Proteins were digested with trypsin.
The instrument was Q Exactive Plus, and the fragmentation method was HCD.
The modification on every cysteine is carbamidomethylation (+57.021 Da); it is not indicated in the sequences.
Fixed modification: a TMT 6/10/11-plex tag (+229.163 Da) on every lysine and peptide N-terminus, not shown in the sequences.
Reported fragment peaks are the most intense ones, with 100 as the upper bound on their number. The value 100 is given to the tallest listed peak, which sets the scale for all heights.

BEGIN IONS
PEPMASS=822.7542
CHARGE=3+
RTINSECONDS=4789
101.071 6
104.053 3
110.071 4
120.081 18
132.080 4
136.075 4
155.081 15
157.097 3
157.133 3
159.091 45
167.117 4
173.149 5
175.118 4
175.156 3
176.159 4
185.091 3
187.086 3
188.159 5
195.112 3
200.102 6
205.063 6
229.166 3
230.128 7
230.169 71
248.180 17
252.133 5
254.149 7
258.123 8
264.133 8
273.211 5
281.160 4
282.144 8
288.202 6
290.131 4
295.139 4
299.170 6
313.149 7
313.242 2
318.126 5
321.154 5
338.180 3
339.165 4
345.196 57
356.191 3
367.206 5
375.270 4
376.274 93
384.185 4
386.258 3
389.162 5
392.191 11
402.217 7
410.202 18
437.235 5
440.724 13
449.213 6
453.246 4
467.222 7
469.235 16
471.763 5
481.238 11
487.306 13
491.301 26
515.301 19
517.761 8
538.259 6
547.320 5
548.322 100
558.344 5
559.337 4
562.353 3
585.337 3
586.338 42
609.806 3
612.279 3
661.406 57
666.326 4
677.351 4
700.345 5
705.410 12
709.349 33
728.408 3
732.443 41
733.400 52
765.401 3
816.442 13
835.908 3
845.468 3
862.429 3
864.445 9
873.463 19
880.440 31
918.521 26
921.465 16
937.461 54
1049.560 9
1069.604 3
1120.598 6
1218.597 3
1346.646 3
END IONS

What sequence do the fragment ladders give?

Given a precursor m/z of 822.7542 and a charge of 3+, the neutral mass equals 2465.241 Da.

y-ion ladder, read starting at the C-terminus, from H2O plus a proton (19.018):
y1 376.274: +357.256 = K(+229.16)
y2 491.301: +115.027 = D
y3 548.322: +57.021 = G
y4 661.406: +113.084 = L/I
y5 732.443: +71.037 = A
y6 918.521: +186.078 = W
y7 1049.560: +131.039 = M
y8 1120.598: +71.038 = A
From: last y ion; to: whole peptide (MH+); difference: 1345.65 = residues not identified by this step

Reading the b ions from the N-terminus, with a proton (1.007) as the start:
b1 345.196: +344.189 = a gap consistent with D, after taking off the terminal +229.16
b2 402.217: +57.021 = G
b3 515.301: +113.084 = L/I
b4 586.338: +71.037 = A
b5 733.400: +147.062 = F
b6 880.440: +147.040 = M(+15.99)
b7 937.461: +57.021 = G
b? 1218.597: +281.136 = residues not identified by this step
b? 1346.646: +128.049 = Q

These steps get as far as [344.189 Da]GLAFM[+15.9949]G[281.136 Da]QAMWALGDK, leaving the gaps open. Each L may be isoleucine.

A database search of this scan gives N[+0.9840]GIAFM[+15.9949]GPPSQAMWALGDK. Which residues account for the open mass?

[+229.1629]-N[+0.9840] accounts for the 344.189 gap (calc. 344.190).
PPS accounts for the 281.136 gap (calc. 281.138).
Its calculated mass is 2465.249 Da, and the precursor gives 2465.241.

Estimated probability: 99%
Labelled peaks:
101.071 → imm. Q
104.053 → imm. M
120.081 → imm. F
155.081 → GP internal
157.097 → PS-CO internal
159.091 → imm. W
167.117 → PP-CO internal
185.091 → PS internal
195.112 → PP internal
200.102 → QA internal
205.063 → M[+15.9949]G internal
230.128 → WA-CO internal
230.169 → intact tag
252.133 → GPP internal
258.123 → WA internal
264.133 → PPS-H2O internal
282.144 → PPS internal
290.131 → MW-CO internal
295.139 → PSQ-H2O internal
313.149 → PSQ internal
318.126 → MW internal
339.165 → GPPS internal
345.196 → b1
376.274 → y1
384.185 → PSQA internal
389.162 → AMW internal
402.217 → b2
410.202 → PPSQ internal
481.238 → PPSQA internal
487.306 → a3
491.301 → y2
515.301 → b3
548.322 → y3
558.344 → a4
586.338 → b4
612.279 → PPSQAM internal
661.406 → y4
705.410 → a5
732.443 → y5
733.400 → b5
765.401 → y12++
816.442 → b6-CH4SO
862.429 → b6-H2O
873.463 → b7-CH4SO
880.440 → b6
918.521 → y6
937.461 → b7
1049.560 → y7
1120.598 → y8
1218.597 → b10
1346.646 → b11